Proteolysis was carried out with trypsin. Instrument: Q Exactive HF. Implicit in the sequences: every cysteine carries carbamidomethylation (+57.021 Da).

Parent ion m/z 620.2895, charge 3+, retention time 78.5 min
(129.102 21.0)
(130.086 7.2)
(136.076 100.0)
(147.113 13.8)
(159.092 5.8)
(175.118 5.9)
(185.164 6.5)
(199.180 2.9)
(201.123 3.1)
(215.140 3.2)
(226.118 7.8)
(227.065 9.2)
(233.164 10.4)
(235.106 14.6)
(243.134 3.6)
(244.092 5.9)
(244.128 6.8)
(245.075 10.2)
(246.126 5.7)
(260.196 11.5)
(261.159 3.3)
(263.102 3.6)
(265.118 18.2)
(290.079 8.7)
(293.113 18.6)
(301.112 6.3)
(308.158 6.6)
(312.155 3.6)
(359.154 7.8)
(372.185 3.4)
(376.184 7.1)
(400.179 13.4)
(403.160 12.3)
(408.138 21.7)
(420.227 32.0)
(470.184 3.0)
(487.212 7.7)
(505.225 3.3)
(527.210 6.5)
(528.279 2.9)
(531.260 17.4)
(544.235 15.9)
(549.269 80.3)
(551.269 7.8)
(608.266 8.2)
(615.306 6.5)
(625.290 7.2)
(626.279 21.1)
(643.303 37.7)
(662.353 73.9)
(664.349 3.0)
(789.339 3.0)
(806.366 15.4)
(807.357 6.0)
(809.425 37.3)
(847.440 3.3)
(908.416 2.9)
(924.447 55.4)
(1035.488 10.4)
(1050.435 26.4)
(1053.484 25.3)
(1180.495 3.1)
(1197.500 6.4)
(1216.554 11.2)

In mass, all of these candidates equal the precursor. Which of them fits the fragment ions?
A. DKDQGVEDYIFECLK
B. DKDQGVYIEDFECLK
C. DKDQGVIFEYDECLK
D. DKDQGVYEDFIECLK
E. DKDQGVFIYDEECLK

D - DKDQGVYEDFIECLK. Per candidate, the matched b and y ions number 12 for A, 12 for B, 10 for C, 17 for D and 10 for E.

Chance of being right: 99%
Identified fragments:
- 147.113: y1
- 260.196: y2
- 420.227: y3
- 549.269: y4
- 662.353: y5
- 809.425: y6
- 924.447: y7
- 1053.484: y8
- 1216.554: y9
- 244.128: b2
- 359.154: b3
- 487.212: b4
- 544.235: b5
- 643.303: b6
- 806.366: b7
- 1050.435: b9
- 1197.500: b10
- 129.102: y1-H2O
- 130.086: y1-NH3
- 531.260: y4-H2O
- 1035.488: y8-H2O
- 226.118: b2-H2O
- 470.184: b4-NH3
- 235.106: b4-H2O++
- 527.210: b5-NH3
- 625.290: b6-H2O
- 626.279: b6-NH3
- 789.339: b7-NH3
- 615.306: a6
- 215.140: int(IE-CO)
- 227.065: int(ED-H2O)
- 233.164: int(FI-CO)
- 243.134: int(IE)
- 244.092: int(DQ)
- 245.075: int(ED)
- 261.159: int(FI)
- 263.102: int(DF)
- 265.118: int(YE-CO)
- 290.079: int(EC)
- 293.113: int(YE)
- 301.112: int(DQG)
- 372.185: int(KDQ)
- 376.184: int(DFI)
- 400.179: int(DQGV)
- 403.160: int(IEC)
- 408.138: int(YED)
- 505.225: int(EDFI)
- 136.076: imm. Y